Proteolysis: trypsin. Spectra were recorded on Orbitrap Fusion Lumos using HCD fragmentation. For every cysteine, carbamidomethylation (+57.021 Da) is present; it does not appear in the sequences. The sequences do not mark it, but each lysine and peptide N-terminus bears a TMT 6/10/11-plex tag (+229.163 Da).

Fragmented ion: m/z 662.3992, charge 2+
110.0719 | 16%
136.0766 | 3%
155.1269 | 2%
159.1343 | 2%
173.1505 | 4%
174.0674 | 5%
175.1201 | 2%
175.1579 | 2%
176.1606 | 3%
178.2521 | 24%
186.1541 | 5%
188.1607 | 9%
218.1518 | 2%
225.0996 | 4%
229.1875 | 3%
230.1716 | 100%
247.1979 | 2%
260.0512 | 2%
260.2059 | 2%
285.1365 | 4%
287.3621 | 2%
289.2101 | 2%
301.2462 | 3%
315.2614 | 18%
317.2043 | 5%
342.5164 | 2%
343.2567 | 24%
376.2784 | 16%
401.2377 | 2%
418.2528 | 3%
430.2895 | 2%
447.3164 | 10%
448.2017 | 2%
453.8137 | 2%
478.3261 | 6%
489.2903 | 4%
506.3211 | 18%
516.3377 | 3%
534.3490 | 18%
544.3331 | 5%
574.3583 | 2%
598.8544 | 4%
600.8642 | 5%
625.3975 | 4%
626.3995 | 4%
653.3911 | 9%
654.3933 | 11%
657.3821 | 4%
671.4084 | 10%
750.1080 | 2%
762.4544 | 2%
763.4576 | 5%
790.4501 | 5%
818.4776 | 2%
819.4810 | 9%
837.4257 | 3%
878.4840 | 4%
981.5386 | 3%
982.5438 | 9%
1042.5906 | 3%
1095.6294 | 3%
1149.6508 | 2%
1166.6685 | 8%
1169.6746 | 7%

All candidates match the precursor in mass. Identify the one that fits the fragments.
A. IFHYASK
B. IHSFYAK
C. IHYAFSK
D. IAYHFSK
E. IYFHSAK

The answer is E.

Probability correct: 0.99
Fragment annotation:
whole tag 230.1716
b_1 343.2567
a_1 315.2614
b_2 506.3211
y_3 534.3490
immonium H 110.0719
y_1 376.2784
y_4 671.4084
y_2 447.3164
b_3 653.3911
a_2 478.3261
b_4 790.4501
a_3 625.3975
y_3-H2O 516.3377
immonium Y 136.0766
y_6 981.5386
int(YFH) 448.2017
a_4 762.4544
y_2-NH3 430.2895
y_5 818.4776